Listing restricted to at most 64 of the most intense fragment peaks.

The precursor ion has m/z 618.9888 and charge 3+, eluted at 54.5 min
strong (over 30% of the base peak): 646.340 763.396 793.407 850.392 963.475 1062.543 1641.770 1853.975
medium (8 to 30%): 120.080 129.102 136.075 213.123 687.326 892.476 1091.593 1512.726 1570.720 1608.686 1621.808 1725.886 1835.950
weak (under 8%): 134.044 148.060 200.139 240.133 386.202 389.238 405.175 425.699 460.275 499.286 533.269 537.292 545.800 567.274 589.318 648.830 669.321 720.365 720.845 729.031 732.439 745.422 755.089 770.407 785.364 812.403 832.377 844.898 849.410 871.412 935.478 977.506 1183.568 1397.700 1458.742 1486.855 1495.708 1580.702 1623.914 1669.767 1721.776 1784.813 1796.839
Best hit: KSPASDTYIVFGEAKIE, probability 0.99
Calculated mass: 1853.9411 Da; Mass error: +1.9 ppm; Explained intensity: 43%; Protein: Nascent polypeptide-associated complex subunit alpha (NACA, Q5E9A1); Protein positions: 113-129; Observed mass: 1853.945 Da; Residues whose order the peaks leave open: K1-T7, K15-I16
Labelled peaks: immonium F (120.080); immonium Y (136.075); y1 (148.060); internal-AK (200.139); internal-GEAK (386.202); y3 (389.238); internal-FGEA (405.175); b8++ (425.699); y4 (460.275); y5 (589.318); y6 (646.340); b7-H2O (669.321); b7 (687.326); y7 (793.407); b8-H2O (832.377); b8 (850.392); y8 (892.476); a9 (935.478); b9 (963.475); b10 (1062.543); y15-H2O (1621.808)
Likely interfering peptide: KWYEIEKIPVSFEKG, 3+, precursor 618.33. Ions: y5 (567.274); b5 (720.365); y7 (763.396); b6 (849.410); b7 (977.506)

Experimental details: This sample is of Bos taurus origin. Protease treatment was omitted before the peptides were measured.